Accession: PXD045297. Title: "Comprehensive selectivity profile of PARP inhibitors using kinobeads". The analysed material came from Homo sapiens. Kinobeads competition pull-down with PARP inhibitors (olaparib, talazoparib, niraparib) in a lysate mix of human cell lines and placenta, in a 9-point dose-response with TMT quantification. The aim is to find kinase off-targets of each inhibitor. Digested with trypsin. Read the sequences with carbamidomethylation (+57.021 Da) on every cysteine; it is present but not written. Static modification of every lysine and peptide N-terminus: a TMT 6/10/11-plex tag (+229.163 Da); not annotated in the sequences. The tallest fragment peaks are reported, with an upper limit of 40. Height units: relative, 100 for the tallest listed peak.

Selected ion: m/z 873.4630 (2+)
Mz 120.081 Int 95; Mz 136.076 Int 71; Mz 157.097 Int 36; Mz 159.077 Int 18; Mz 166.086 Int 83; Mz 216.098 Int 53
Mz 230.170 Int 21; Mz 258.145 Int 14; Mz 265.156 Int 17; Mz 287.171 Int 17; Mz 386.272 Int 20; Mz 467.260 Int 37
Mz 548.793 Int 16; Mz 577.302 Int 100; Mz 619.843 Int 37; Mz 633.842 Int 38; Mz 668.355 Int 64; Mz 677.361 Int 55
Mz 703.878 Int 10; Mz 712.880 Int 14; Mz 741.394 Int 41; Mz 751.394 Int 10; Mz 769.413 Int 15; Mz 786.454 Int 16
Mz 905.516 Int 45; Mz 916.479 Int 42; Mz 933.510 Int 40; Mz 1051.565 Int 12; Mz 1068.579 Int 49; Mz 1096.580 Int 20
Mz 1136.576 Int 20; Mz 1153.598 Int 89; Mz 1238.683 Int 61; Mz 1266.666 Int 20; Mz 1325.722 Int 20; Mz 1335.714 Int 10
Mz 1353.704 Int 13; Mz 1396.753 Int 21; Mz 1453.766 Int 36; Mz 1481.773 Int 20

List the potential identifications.
#1 RANNTFYGLSAGVF - 99%

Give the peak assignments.
166.086 = y1, 265.156 = y2, 386.272 = b1, 786.454 = b5, 933.510 = b6, 1096.580 = b7, 548.793 = b7^2, 1153.598 = b8, 577.302 = b8^2, 1266.666 = b9, 633.842 = b9^2, 1353.704 = b10, 677.361 = b10^2, 712.880 = b11^2, 1481.773 = b12, 741.394 = b12^2, 769.413 = b5-NH3, 916.479 = b6-NH3, 1136.576 = b8-NH3, 1335.714 = b10-H2O, 703.878 = b11-H2O^2, 905.516 = a6, 1068.579 = a7, 1238.683 = a9, 1325.722 = a10, 157.097 = int(GV), 159.077 = int(SA), 216.098 = int(NT), 258.145 = int(GLS), 120.081 = Imm-F, 136.076 = Imm-Y, 230.170 = whole tag

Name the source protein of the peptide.
Aldehyde dehydrogenase 1A1 (ALDH1A1, P00352), residues 420 to 433.

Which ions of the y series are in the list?
y1 and y2.

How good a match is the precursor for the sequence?
We calculate m/z 873.4623, so the error is +0.9 ppm.

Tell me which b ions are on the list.
b1, b5, b6, b7, b8, b9, b10, b11 and b12.